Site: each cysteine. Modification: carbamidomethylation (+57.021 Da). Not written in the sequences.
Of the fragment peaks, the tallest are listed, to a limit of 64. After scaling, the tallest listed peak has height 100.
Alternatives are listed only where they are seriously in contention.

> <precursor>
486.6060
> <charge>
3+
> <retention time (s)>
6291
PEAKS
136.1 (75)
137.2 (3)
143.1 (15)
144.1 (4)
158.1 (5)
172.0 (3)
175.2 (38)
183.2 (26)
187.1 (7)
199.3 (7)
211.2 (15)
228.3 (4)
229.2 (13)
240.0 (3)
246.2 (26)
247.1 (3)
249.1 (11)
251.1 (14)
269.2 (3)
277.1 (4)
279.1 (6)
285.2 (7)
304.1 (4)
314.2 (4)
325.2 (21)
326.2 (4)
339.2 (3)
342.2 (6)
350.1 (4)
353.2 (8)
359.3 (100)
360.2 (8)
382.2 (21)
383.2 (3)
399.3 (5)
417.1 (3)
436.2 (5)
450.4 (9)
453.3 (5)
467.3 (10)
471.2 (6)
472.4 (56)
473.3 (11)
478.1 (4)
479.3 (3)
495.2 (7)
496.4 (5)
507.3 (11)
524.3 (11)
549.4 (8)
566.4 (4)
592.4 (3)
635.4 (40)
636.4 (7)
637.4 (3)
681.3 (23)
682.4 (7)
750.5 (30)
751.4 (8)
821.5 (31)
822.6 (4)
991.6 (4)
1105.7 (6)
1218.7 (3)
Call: AAPLNGLADYIIAR (prob. 99%)
Mods: none | Chemical formula: C66H108N18O19 | Precursor mass error: -5.2 ppm | Backbone bonds with an ion: 12 of 13 | Source protein: Geranylgeranyl diphosphate synthase (AB1Y20_020703, A0AB34JU98) | Residues: 318-331 | Precursor neutral mass: 1456.796 Da | Residues the ladder does not order: none
Assignments: 175.2 y1, 246.2 y2, 359.3 y3, 472.4 y4, 635.4 y5, 750.5 y6, 821.5 y7, 991.6 y9, 1105.7 y10, 1218.7 y11, 143.1 b2, 240.0 b3, 353.2 b4, 467.3 b5, 524.3 b6, 158.1 y1-NH3, 229.2 y2-NH3, 450.4 b5-NH3, 507.3 b6-NH3, 325.2 a4, 136.1 imm. Y, 360.2 y3 M+1, 473.3 y4 M+1, 636.4 y5 M+1, 751.4 y6 M+1, 822.6 y7 M+1

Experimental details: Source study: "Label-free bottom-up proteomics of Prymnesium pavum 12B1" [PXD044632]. The sample was taken from Prymnesium parvum. Sample details: strain: 12B1; material: lyophilized cell pellet; extract: tryptic peptides (urea/SDS lysate). For digestion, trypsin was used. These are HCD spectra acquired on Orbitrap Fusion. Fragment m/z values are accurate only to about 0.5.